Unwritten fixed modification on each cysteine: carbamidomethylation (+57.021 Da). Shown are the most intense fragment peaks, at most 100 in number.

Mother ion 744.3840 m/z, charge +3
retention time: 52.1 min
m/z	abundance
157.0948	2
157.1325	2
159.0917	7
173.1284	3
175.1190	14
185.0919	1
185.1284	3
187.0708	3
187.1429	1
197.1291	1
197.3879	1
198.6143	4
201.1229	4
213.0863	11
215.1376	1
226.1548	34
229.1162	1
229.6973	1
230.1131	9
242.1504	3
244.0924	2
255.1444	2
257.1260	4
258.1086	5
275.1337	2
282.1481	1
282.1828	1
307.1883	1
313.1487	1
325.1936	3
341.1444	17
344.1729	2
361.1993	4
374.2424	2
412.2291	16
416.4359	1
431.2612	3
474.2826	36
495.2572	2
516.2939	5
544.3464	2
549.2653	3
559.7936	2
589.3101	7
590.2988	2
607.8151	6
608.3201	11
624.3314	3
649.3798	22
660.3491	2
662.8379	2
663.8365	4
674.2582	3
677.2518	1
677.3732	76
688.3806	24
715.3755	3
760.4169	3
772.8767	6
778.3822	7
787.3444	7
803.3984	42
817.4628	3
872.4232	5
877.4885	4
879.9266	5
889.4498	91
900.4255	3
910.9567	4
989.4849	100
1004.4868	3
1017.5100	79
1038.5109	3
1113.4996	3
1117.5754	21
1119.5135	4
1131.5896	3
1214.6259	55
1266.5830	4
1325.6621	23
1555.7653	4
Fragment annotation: 175.12 y1 +R | 361.20 y2 +W | 474.28 y3 +I | 589.31 y4 +D | 688.38 y5 +V | 803.40 y6 +D | 989.48 y7 +W | 1117.58 y8 +K | 1214.63 y9 +P | 607.82 y9²⁺ | 325.19 b3 +RPA | 412.23 b4 +S | 255.14 b5²⁺ +P | 677.37 b7 +PA | 889.45 b9 +PD | 1017.51 b10 +Q | 344.17 y2-NH3 | 1325.66 y10-NH3 | 662.84 y10-H2O²⁺ | 307.19 b3-H2O | 660.35 b7-NH3 | 872.42 b9-NH3 | 549.27 b11-NH3²⁺ | 649.38 a7 | 185.09 internal SP | 201.12 internal DI-CO | 213.09 internal PD | 226.15 internal PK | 229.12 internal DI | 244.09 internal DQ | 341.14 internal PDQ | 159.09 imm. W
Peptide call: RPASPPAPDQPKWDVDIWR (confidence 0.99)
Modifications: none
Calculated monoisotopic mass: 2230.1283 Da
Backbone bonds with an ion: 14 of 18
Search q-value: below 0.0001
Protein's organism: Sordaria macrospora
Observed mass: 2230.130 Da

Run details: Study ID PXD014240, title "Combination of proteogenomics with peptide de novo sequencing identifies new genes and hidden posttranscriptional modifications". Organism of origin: Sordaria macrospora. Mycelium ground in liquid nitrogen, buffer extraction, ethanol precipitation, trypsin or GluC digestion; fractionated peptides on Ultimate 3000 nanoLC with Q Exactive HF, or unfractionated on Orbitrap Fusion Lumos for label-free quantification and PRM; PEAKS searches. Digest: trypsin.